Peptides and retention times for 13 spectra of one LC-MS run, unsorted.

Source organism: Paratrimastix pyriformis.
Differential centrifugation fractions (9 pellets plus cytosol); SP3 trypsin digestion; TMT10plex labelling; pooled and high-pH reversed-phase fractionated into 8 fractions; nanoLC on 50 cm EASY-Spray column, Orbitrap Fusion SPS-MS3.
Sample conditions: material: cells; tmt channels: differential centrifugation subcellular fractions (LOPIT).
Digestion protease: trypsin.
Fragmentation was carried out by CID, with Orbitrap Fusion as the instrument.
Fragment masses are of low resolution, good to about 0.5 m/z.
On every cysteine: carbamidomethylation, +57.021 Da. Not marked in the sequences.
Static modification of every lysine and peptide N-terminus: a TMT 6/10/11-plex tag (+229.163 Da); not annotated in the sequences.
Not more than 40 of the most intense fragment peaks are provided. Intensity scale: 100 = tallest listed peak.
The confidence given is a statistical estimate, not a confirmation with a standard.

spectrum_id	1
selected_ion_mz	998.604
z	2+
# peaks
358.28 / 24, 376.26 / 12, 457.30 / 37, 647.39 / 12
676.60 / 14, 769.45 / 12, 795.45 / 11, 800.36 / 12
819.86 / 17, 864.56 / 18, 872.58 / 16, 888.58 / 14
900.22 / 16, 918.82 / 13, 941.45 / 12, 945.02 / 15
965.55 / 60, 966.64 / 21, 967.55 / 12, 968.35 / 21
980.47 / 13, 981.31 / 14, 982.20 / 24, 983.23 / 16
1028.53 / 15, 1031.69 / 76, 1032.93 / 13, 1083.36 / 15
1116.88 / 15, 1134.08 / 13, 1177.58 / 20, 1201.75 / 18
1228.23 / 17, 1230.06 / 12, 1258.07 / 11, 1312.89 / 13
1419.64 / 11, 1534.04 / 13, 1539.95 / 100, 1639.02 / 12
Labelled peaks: 376.26 y1 +K, 647.39 y4 +AIS, 1031.69 y7 +PWT, 1201.75 y9 +GL, 1539.95 y12 +PLQ, 1639.02 y13 +V, 358.28 b1 +Q, 457.30 b2 +V, 795.45 b5 +PLQ, 965.55 b7 +GL, 1534.04 b12, 966.64 b7 13C
Ranked matches:
- QVPLQGLPWTAISK [99%]
tR = 135.4 min

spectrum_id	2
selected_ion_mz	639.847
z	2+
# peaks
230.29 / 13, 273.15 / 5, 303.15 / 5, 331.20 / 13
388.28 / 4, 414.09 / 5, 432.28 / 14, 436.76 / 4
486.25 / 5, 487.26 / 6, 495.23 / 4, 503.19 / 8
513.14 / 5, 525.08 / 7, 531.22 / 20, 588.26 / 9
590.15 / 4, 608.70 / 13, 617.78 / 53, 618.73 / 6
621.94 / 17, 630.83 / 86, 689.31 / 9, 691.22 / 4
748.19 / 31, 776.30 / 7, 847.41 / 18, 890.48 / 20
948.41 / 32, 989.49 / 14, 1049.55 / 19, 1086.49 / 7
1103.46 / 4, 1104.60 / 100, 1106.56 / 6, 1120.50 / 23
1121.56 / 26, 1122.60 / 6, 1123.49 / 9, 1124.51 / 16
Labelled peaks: 503.19 y4, 590.15 y5 +S, 691.22 y6 +T, 748.19 y7 +G, 847.41 y8 +V, 948.41 y9 +T, 331.20 b1 +T, 432.28 b2 +T, 531.22 b3 +V, 588.26 b4 +G, 689.31 b5 +T, 776.30 b6 +S, 890.48 b7 +N, 989.49 b8 +V, 1104.60 b9 +D, 273.15 y2-NH3, 486.25 y4-NH3, 414.09 b2-H2O, 513.14 b3-H2O, 1086.49 b9-H2O, 303.15 a1, 630.83 p-H2O++
Ranked matches:
- TTVGTSNVDR [99%]
tR = 40.6 min

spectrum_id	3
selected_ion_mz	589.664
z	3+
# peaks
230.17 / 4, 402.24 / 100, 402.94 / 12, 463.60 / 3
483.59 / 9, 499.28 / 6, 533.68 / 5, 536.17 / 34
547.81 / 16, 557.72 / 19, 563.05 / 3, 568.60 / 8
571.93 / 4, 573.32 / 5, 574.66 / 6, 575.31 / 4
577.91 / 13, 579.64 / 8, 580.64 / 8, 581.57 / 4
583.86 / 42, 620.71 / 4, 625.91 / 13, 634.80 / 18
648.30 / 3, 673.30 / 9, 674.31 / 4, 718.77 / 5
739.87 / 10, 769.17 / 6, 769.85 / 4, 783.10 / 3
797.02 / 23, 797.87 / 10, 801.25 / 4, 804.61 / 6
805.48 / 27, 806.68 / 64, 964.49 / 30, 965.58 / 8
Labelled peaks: 402.24 y3 +LNR, 499.28 y4 +P, 673.30 y6 +SS, 801.25 y7 +Q, 964.49 y8 +Y, 718.77 y10++ +KD, 483.59 b4++, 547.81 b5++ +Q, 634.80 b7++ +SS, 739.87 b9++ +PL, 797.02 b10++ +N, 625.91 b7-H2O++, 583.86 p-H2O+++, 674.31 y6 13C, 965.58 y8 13C
Ranked matches:
- TKDYQSSPLNR [98%]
tR = 52.0 min

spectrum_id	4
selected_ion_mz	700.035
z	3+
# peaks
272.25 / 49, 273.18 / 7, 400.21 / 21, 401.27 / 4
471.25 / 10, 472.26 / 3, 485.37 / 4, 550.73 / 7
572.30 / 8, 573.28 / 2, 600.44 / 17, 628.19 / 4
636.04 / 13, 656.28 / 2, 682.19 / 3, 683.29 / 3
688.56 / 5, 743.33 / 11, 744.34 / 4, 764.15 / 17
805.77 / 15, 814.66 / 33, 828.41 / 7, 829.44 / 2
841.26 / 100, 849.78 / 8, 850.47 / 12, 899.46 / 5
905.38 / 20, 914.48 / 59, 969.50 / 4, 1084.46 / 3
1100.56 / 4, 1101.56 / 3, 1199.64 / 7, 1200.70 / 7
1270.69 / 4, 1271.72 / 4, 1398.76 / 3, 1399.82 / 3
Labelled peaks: 272.25 y2 +PR, 400.21 y3 +Q, 572.30 y5 +TA, 828.41 y7 +QQ, 899.46 y8 +A, 656.28 b4, 743.33 b5 +S, 969.50 b7 +PE, 1100.56 b8 +M, 550.73 b8++, 1199.64 b9 +V, 600.44 b9++, 1270.69 b10 +A, 636.04 b10++, 1398.76 b11 +Q, 764.15 b12++ +Q, 683.29 y6-NH3, 841.26 b14-H2O++, 471.25 y4 or b2, 814.66 y15++ or b13++, 905.38 b15-H2O++ or b15-NH3++, 401.27 y3 13C, 573.28 y5 13C, 744.34 b5 13C, 829.44 y7 13C, 1101.56 b8 13C, 1200.70 b9 13C, 1271.72 b10 13C, 1399.82 b11 13C
Ranked matches:
- LQQGSPEMVAQQTAQPR [99%]
tR = 74.5 min

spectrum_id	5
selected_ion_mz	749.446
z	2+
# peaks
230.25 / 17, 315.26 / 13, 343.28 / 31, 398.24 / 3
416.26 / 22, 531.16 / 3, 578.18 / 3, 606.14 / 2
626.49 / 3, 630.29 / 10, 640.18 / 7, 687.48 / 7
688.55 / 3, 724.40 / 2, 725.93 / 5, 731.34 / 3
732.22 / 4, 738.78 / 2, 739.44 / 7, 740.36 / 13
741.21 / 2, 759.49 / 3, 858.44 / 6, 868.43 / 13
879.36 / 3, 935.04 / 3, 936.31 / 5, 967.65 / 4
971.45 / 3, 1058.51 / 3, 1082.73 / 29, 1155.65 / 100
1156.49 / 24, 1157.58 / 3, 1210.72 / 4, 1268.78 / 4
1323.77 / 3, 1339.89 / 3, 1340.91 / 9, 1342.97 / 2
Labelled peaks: 416.26 y3 +QIR, 531.16 y4 +D, 630.29 y5 +V, 759.49 y6 +E, 858.44 y7 +V, 971.45 y8 +L, 1058.51 y9 +S, 1155.65 y10 +P, 343.28 b1 +L, 739.44 b5, 868.43 b6 +E, 967.65 b7 +V, 1082.73 b8 +D, 1210.72 b9 +Q, 1323.77 b10 +I, 398.24 y3-H2O, 315.26 a1, 740.36 p-H2O++, 1156.49 y10 13C
Ranked matches:
- LPSLVEVDQIR [99%]
tR = 118.1 min

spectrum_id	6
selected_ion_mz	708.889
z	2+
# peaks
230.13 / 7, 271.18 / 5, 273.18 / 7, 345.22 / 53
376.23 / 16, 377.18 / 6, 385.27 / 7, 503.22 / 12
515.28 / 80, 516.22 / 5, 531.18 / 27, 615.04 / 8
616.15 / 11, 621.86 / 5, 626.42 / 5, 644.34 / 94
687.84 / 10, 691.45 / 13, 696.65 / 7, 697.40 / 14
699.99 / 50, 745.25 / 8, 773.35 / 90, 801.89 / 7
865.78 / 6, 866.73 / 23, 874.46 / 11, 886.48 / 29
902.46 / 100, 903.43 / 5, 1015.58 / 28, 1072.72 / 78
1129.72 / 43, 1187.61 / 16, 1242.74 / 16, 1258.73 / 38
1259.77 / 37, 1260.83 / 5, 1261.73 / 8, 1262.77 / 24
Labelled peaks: 515.28 y4, 773.35 y6 +EE, 886.48 y7 +L, 1072.72 y8 +W, 345.22 b1 +D, 531.18 b2 +W, 902.46 b5 +LEE, 1015.58 b6 +I, 1129.72 b7 +N, 1242.74 b8 +I, 271.18 y2-NH3, 385.27 y3-NH3, 503.22 a2, 874.46 a5, 644.34 y5 or b3, 699.99 p-H2O++, 516.22 y4 13C, 903.43 b5 13C
Ranked matches:
- DWLEEINIR [99%]
tR = 123.2 min

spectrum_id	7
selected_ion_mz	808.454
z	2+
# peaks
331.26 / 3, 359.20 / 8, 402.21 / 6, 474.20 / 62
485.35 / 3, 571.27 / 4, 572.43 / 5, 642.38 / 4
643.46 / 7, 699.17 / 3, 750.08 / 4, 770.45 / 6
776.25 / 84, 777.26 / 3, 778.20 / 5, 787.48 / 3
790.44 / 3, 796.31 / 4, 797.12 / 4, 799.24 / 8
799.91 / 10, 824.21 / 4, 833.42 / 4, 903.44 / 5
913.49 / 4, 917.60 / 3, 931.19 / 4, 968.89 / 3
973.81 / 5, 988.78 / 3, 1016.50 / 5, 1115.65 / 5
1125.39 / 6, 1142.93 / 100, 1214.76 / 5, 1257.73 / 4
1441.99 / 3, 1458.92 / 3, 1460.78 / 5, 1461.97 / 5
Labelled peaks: 402.21 y3 +LNR, 770.45 y7, 917.60 y8 +F, 1257.73 y11 +DPQ, 359.20 b1 +E, 474.20 b2 +D, 571.27 b3 +P, 903.44 b6 +QFG, 1016.50 b7 +L, 1115.65 b8 +V, 1214.76 b9 +V, 331.26 a1
Ranked matches:
- EDPQFGLVVLNR [99%]
tR = 113.4 min

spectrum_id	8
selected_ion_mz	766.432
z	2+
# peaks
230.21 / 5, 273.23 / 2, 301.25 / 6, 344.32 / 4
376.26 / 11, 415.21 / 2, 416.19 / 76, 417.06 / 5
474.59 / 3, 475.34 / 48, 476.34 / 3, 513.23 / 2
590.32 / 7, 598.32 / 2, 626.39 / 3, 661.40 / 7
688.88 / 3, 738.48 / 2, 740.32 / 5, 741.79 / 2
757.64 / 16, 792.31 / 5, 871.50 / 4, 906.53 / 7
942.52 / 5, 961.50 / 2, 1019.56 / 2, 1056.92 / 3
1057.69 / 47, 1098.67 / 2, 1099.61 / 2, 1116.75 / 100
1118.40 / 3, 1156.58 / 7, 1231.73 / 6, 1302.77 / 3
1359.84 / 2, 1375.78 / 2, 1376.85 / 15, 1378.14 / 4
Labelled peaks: 376.26 y1 +K, 475.34 y2 +V, 590.32 y3 +D, 661.40 y4 +A, 792.31 y5 +M, 906.53 y6 +N, 1019.56 y7 +L, 1116.75 y8 +P, 1231.73 y9 +D, 301.25 b1 +A, 416.19 b2 +D, 513.23 b3 +P, 626.39 b4 +L, 740.32 b5 +N, 871.50 b6 +M, 942.52 b7 +A, 1057.69 b8 +D, 1156.58 b9 +V, 1098.67 y8-H2O, 1099.61 y8-NH3, 273.23 a1, 598.32 a4, 757.64 p-H2O++, 417.06 b2 13C, 476.34 y2 13C
Ranked matches:
- ADPLNMADVK [99%]
tR = 97.5 min

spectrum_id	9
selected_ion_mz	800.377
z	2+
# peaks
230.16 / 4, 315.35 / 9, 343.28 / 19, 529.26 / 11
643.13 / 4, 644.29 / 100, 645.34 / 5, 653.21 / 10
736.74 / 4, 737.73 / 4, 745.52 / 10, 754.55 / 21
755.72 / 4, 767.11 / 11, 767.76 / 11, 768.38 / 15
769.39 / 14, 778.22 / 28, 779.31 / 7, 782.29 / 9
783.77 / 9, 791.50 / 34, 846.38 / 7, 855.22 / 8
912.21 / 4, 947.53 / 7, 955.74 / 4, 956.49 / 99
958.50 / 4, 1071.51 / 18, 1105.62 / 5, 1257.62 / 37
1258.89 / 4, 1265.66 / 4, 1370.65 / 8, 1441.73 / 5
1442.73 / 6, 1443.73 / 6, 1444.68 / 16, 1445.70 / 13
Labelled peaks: 653.21 y5, 754.55 y6 +T, 855.22 y7 +T, 956.49 y8 +T, 1071.51 y9 +D, 1257.62 y10 +W, 343.28 b1 +L, 529.26 b2 +W, 644.29 b3 +D, 745.52 b4 +T, 846.38 b5 +T, 947.53 b6 +T, 1105.62 b8 +GT, 1265.66 b9 +C, 315.35 a1, 791.50 p-H2O++, 645.34 b3 13C, 755.72 y6 13C
Ranked matches:
- LWDTTTGTCCR [99%]
tR = 79.7 min

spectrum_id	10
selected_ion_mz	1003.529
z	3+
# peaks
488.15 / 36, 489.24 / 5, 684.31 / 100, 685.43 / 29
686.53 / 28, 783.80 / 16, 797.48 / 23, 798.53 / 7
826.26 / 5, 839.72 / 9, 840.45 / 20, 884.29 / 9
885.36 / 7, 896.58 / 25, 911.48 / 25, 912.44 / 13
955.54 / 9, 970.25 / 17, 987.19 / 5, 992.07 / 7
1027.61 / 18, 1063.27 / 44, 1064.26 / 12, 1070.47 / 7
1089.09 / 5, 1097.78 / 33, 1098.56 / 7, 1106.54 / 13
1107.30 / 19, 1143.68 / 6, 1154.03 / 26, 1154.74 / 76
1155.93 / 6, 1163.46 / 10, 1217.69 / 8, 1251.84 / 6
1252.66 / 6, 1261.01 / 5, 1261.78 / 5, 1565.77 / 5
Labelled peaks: 488.15 y4, 684.31 y6 +PV, 797.48 y7 +L, 884.29 y8 +S, 955.54 y9 +A, 1070.47 y10 +D, 1217.69 y11 +F, 840.45 b7, 911.48 b8 +A, 1251.84 b12, 1565.77 b14 +QW, 783.80 b14++, 839.72 b15++ +L, 896.58 b16++ +L, 970.25 b17++ +F, 1027.61 b18++ +D, 1063.27 b19++ +A, 992.07 y18-H2O++, 1097.78 b20-H2O++, 1106.54 b20++ or b10-NH3, 1154.03 b21-H2O++ or y22-NH3++, 1163.46 b21++ or b11-NH3, 489.24 y4 13C, 685.43 y6 13C, 798.53 y7 13C, 912.44 b8 13C, 1252.66 b12 13C
Ranked matches:
- ATLGNPGAPDGAQWLLFDASLPVPTDR [99%]
tR = 162.3 min

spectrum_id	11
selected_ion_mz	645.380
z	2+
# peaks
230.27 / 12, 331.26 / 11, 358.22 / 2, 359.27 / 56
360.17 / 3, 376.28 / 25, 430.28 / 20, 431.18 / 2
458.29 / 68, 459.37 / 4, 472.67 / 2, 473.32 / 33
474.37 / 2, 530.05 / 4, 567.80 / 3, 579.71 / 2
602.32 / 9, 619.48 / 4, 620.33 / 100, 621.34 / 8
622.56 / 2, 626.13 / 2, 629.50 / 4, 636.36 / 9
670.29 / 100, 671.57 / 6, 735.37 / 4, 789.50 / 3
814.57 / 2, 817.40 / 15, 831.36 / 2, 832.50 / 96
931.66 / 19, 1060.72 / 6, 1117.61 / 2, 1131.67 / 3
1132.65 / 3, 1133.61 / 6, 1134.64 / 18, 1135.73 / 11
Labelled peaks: 376.28 y1 +K, 473.32 y2 +P, 620.33 y3 +F, 735.37 y4 +D, 832.50 y5 +P, 931.66 y6 +V, 359.27 b1 +E, 458.29 b2 +V, 670.29 b4 +PD, 817.40 b5 +F, 358.22 y1-H2O, 602.32 y3-H2O, 331.26 a1, 430.28 a2, 789.50 a5, 636.36 p-H2O++, 360.17 b1 13C, 459.37 b2 13C, 474.37 y2 13C, 621.34 y3 13C
Ranked matches:
- EVPDFPK [99%]
tR = 88.5 min

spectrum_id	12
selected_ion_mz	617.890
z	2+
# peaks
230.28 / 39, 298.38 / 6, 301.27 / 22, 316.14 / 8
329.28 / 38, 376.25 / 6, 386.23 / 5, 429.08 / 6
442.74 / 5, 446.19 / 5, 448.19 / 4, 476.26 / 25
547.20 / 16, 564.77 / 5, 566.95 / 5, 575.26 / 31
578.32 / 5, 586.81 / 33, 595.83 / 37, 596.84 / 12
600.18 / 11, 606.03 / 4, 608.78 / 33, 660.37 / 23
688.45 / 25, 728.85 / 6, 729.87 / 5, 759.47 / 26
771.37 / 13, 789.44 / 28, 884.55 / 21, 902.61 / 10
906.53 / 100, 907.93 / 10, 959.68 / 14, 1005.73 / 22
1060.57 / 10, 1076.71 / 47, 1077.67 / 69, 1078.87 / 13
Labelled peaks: 446.19 y4, 547.20 y5 +T, 660.37 y6 +L, 759.47 y7 +V, 906.53 y8 +F, 329.28 b1 +V, 476.26 b2 +F, 575.26 b3 +V, 688.45 b4 +L, 789.44 b5 +T, 902.61 b6 +L, 959.68 b7 +G, 1060.57 b8 +T, 316.14 y3-NH3, 429.08 y4-NH3, 771.37 b5-H2O, 884.55 b6-H2O, 301.27 a1, 448.19 a2, 608.78 p-H2O++
Ranked matches:
- VFVLTLGTR [99%]
tR = 119.1 min

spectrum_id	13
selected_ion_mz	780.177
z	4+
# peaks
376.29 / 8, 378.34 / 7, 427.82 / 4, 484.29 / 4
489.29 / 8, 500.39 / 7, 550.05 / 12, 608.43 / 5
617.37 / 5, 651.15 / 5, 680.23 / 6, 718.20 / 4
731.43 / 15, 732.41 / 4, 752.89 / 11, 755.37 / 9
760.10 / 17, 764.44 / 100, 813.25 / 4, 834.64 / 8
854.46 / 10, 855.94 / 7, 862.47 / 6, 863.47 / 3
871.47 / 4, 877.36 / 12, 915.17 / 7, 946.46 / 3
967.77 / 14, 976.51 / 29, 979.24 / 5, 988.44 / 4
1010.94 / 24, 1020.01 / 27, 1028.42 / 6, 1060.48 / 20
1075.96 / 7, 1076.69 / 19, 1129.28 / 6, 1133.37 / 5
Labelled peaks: 376.29 y1 +K, 489.29 y2 +I, 617.37 y3 +Q, 731.43 y4 +N, 862.47 y5 +M, 500.39 y6++ +H, 550.05 y7++ +V, 976.51 y14++, 1020.01 y15++ +S, 608.43 b3 +TYN, 755.37 b4 +M[+15.9949], 854.46 b5 +V, 1060.48 b16++, 752.89 b17+++ +H, 834.64 b19+++ +MN, 877.36 b20+++ +Q, 732.41 y4 13C, 863.47 y5 13C
Ranked matches:
- TYNM[+15.9949]VIISPILERDEVHMNQIK [99%]
tR = 107.7 min